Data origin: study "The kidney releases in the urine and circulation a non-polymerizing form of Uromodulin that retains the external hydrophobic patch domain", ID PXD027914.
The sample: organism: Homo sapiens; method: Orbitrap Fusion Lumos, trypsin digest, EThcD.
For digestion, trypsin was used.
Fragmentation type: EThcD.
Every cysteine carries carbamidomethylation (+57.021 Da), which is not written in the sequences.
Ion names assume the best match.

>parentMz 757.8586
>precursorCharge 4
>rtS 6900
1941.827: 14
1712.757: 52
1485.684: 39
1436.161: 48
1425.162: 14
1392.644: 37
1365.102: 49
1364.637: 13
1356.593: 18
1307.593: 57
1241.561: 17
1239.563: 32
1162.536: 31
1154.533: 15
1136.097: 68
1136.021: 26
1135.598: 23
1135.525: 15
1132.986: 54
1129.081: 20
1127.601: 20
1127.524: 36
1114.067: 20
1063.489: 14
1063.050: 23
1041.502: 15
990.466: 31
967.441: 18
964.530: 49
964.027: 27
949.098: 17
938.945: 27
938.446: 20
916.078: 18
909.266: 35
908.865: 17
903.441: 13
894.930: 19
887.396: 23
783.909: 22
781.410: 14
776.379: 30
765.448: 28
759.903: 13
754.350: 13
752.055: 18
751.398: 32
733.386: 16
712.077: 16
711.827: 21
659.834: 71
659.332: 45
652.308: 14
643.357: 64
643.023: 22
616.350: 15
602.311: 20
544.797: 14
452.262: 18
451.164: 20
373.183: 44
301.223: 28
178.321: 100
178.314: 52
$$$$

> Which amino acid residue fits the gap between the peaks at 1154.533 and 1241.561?
The residue matching the gap of 87.028 is serine (S), residue mass 87.032.

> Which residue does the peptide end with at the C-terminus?
R, arginine.

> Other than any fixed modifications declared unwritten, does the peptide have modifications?
No, nothing to report.

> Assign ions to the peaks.
301.223,c3
544.797,z9²⁺
602.311,z10²⁺
616.350,c6
659.332,z11²⁺
659.834,z11²⁺ iso1
711.827,y25⁴⁺
712.077,y25⁴⁺ iso1
751.398,z13²⁺
765.448,z7
776.379,c7
894.930,z16²⁺
938.446,z17²⁺
938.945,z17²⁺ iso1
1063.489,z19²⁺
1127.524,z20²⁺
1132.986,c20²⁺
1135.525,y20²⁺
1136.021,y20²⁺ iso1
1154.533,c10
1241.561,c11
1307.593,c23²⁺
1356.593,c12
1365.102,z24²⁺
1392.644,c25²⁺
1436.161,c26²⁺
1712.757,c16
1941.827,c18

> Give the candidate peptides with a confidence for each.
IAVSPMCQYSSDDGLANDWHLVHLGSR
Confidence in the match: 99%
Other candidates: nothing close